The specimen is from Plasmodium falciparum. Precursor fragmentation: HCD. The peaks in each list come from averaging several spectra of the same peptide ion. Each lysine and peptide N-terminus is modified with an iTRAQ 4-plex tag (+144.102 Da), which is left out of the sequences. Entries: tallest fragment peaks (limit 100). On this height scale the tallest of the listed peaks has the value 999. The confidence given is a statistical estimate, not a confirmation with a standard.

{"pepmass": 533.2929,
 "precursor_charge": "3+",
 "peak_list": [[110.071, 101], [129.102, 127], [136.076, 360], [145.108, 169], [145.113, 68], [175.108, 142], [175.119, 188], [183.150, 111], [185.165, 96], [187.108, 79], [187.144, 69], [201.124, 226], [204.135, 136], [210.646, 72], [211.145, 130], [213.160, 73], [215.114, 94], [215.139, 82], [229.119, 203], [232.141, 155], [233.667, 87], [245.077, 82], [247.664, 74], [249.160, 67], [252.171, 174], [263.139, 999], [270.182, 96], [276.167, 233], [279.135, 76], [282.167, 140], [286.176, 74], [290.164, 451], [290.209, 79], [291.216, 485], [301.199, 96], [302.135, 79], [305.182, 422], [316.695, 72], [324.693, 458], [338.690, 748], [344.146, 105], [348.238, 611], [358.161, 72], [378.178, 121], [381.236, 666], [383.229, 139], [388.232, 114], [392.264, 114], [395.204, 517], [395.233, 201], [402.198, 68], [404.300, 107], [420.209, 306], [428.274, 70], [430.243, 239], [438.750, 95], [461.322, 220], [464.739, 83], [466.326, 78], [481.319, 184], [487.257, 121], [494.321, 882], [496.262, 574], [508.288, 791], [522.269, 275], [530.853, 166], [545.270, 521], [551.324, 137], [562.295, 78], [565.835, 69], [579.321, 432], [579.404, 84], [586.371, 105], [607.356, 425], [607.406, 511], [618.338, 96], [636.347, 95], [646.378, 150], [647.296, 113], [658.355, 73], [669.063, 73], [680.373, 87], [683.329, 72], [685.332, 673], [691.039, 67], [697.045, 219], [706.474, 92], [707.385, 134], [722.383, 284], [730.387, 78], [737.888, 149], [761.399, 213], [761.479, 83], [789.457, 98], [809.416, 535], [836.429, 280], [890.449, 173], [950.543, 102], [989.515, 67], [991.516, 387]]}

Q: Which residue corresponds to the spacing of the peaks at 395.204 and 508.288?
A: The peaks are 113.084 apart, matching leucine or isoleucine (L/I) with residue mass 113.084.

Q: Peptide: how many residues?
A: Peptide length = 12 residues.

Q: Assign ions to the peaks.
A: y1 +R 175.119, y2 +G 232.141, y3 +Y 395.204, y4 +L 508.288, y5 +V 607.356, y6 +D 722.383, y7 +S 809.416, b3 +RFM 579.321, b3 2+ 290.164, b4 2+ +P 338.690, b5 +L 789.457, b5 2+ 395.233, b6 2+ +S 438.750, b7 +D 991.516, b7 2+ 496.262, y2-NH3 215.114, y3-NH3 378.178, b3-NH3 562.295, b7-H2O 2+ 487.257, a3 551.324, internal SDV 302.135, Imm-Y 136.076, intact tag 145.108

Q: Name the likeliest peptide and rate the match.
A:
1. RFMPLSDVLYGR (prob. 99%)

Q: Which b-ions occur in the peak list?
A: b3, b4, b5, b6 and b7.

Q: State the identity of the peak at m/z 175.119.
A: The ion observed at m/z 175.119 is y1. It represents the last residue (R), charge 1+.

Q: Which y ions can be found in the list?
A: y1, y2, y3, y4, y5, y6 and y7.